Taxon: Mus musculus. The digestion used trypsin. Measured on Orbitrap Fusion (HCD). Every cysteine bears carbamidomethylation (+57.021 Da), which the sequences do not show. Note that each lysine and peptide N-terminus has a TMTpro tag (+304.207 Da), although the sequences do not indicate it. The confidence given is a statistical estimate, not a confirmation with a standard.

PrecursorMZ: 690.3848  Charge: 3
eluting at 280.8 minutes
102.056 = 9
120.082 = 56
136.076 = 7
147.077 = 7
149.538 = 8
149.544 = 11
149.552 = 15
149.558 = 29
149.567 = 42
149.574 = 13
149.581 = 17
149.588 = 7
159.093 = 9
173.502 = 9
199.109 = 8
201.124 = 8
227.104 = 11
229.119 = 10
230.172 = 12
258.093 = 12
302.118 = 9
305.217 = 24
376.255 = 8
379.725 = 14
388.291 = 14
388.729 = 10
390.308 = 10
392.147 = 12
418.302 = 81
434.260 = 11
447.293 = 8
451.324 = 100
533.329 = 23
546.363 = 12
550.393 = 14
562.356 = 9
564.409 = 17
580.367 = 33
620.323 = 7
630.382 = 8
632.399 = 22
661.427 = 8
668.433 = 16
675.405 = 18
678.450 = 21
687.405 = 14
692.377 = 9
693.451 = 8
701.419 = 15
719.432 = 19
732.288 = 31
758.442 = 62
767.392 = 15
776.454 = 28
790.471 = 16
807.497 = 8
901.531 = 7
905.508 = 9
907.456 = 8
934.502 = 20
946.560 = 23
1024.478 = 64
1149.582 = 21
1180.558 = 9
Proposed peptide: IPN(+0.98)GAFEDLENLK (95%)
PTMs: deamidation on N3; Formula: C81[13C]14H151N17[15N]4O29; Calculated mass: 2068.1338 Da; Precursor mass error: -0.6 ppm; Share of listed intensity explained: 40%; Bond coverage: 10 of 12; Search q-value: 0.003; Source protein: Peroxidasin homolog (Pxdn, Q3UQ28); Position in protein: 98-110; Residues the ladder does not order: P2-N3, E7-D8
Ion assignments:
- 451.32: y1
- 564.41: y2
- 678.45: y3
- 807.50: y4
- 418.30: b1
- 630.38: b3
- 687.41: b4
- 758.44: b5
- 905.51: b6
- 1149.58: b8
- 661.43: y3-17
- 790.47: y4-17
- 390.31: a1
- 392.15: internal FED
- 102.06: imm E
- 120.08: imm F
- 305.22: whole tag